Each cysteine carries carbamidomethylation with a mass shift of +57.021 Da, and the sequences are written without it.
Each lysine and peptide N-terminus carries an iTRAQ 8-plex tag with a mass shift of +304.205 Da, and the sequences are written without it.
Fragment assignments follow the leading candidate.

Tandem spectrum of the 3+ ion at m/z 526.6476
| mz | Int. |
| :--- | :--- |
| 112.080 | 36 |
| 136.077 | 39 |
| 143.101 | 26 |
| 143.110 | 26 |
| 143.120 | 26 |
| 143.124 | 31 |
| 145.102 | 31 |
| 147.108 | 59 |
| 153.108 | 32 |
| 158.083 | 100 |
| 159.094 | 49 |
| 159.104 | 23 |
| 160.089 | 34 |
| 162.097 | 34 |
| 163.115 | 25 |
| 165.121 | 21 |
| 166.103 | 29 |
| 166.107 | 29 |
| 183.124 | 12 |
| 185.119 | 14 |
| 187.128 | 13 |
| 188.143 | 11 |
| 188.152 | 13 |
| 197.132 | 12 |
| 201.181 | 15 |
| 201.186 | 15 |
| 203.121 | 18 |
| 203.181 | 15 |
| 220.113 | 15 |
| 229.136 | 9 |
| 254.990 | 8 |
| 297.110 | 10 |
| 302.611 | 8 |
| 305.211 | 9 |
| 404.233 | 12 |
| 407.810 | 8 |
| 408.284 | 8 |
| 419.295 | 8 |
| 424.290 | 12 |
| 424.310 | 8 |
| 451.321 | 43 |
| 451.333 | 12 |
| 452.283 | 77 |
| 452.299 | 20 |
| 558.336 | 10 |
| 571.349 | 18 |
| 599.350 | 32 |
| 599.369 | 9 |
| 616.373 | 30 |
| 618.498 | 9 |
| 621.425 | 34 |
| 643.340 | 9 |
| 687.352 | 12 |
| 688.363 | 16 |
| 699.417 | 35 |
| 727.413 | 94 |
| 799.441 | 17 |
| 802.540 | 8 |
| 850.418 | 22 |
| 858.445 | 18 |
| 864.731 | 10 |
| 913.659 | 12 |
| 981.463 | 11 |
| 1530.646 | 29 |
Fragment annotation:
424.29 → a1
451.32 → y1
452.28 → b1
571.35 → a2
599.35 → b2
621.43 → y3
699.42 → a3
727.41 → b3
858.45 → b4
Potential peptides:
1. FFQMVGLK: 98%
PTMs: only the fixed ones
Elemental formula: C61[13C]14H120N16[15N]2O16S
Calculated mass: 1576.9261 Da
Share of listed intensity explained: 24%
Order taken from the database: G6-L7

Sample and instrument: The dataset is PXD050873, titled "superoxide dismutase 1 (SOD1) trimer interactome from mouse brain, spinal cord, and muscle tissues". The sample derives from Mus musculus. The study seeks proteins that bind SOD1 oligomers (trimers) in mouse tissues. Purified SOD1 proteins were coupled to magnetic beads and used as bait in pull-downs from wild-type mouse brain, spinal cord and skeletal muscle lysates, and bound proteins were identified by mass spectrometry; the runs here cover spinal cord and skeletal muscle pull-downs with two SOD1 mutant baits. Cleavage enzyme: trypsin. Instrument for these spectra: 5800 TOF/TOF.